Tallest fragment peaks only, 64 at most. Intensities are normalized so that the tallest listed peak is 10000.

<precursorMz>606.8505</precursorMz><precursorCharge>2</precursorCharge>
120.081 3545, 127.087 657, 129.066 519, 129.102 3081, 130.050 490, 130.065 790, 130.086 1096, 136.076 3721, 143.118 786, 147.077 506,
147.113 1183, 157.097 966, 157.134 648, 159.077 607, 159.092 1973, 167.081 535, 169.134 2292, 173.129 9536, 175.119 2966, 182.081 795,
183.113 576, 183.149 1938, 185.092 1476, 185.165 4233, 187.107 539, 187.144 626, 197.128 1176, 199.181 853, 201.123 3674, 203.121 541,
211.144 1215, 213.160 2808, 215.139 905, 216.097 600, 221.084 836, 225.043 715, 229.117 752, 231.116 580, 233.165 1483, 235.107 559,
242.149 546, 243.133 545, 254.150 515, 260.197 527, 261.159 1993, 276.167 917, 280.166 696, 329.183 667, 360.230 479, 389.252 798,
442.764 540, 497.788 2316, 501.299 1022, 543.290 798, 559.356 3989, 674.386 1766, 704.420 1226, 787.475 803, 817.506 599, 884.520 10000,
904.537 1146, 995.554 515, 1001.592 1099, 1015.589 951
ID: SLQPLDGLITR
Estimated confidence: very strong, 99%
Mods: none | Calculated mass: 1211.6874 Da | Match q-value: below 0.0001 | Protein match: Sodium-dependent phosphate transport protein 2A (Slc34a1, Q60825) | Neutral mass: 1211.686 Da | Peptide ends: one end was not made by the enzyme | Stretches of unproven order: S1-L2, G7-L8
Peak labels: a2 = 173.129, y1 = 175.119, b2-H2O = 183.113, int. PL-CO = 183.149, int. IT-CO = 187.144, int. IT-H2O = 197.128, b2 = 201.123, int. PL = 211.144, int. IT = 215.139, int. LD = 229.117, int. LQ = 242.149, y2 = 276.167, b3 = 329.183, y3 = 389.252, y8++ = 442.764, y9-H2O++ = 497.788, y5 = 559.356, y6 = 674.386, y7 = 787.475, y8 = 884.520, y9-NH3 = 995.554

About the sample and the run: Taxonomy: Mus musculus. The digesting enzyme was trypsin. Precursors were fragmented using HCD; instrument: Q Exactive HF.